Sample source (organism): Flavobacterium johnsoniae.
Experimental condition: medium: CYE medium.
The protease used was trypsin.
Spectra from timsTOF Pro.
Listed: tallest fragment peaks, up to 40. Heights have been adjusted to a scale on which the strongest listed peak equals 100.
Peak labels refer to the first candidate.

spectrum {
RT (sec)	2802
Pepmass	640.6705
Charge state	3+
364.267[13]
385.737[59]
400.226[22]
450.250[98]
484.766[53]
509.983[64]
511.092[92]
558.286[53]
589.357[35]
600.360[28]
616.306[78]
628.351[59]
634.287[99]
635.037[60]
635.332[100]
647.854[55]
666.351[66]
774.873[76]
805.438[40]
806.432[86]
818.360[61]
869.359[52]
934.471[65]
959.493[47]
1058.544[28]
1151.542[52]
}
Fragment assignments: 589.36 [y5], 805.44 [y7 +DT], 934.47 [y8 +E], 400.23 [b3 +RKD], 385.74 [b7++], 450.25 [b8++ +E], 558.29 [b10++ +SE], 484.77 [b9-H2O++]
Top hit: RKDSIGLESEDTSELIK
Conf.: 90%
Alternatives: none
Modified residues: none
Elemental formula: C80H138N22O32
Precursor error: +2.6 ppm
Backbone bonds with an ion: 6 of 16
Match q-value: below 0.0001
Organism: Flavobacterium johnsoniae
Precursor neutral mass: 1918.990 Da
Order not shown by the fragments: R1-D3, S4-L7, D11-T12, S13-K17